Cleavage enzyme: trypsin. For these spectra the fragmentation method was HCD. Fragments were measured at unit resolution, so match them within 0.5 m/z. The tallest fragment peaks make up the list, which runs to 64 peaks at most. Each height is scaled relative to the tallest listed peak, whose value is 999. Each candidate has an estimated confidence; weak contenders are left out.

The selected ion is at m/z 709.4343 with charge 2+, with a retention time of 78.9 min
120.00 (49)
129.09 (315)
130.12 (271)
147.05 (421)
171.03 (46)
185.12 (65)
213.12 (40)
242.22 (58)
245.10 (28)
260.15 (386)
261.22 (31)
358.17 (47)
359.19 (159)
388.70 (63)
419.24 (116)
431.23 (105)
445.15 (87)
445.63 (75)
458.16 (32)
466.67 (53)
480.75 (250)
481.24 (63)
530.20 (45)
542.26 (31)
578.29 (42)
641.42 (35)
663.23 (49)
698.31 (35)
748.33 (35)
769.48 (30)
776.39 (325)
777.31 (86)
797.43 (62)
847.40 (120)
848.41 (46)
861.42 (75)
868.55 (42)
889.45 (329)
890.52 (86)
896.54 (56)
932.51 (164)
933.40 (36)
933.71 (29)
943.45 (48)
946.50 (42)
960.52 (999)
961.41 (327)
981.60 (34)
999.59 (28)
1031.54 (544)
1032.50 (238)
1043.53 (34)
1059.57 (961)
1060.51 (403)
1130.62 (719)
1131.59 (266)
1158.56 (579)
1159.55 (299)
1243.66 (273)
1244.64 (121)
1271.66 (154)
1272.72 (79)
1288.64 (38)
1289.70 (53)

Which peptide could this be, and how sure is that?
FDRPFLIAVVLK
Confidence: 99%

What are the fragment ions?
147.05 y1, 260.15 y2, 359.19 y3, 458.16 y4, 999.59 y9, 578.29 y10^2, 419.24 b3, 663.23 b5, 776.39 b6, 388.70 b6^2, 889.45 b7, 445.15 b7^2, 960.52 b8, 480.75 b8^2, 1059.57 b9, 1158.56 b10, 1271.66 b11, 129.09 y1-H2O, 242.22 y2-H2O, 981.60 y9-H2O, 245.10 b2-H2O, 943.45 b8-NH3, 748.33 a6, 861.42 a7, 932.51 a8, 1243.66 a11, 777.31 b6 isotope, 890.52 b7 isotope, 961.41 b8 isotope, 1060.51 b9 isotope, 1159.55 b10 isotope, 1272.72 b11 isotope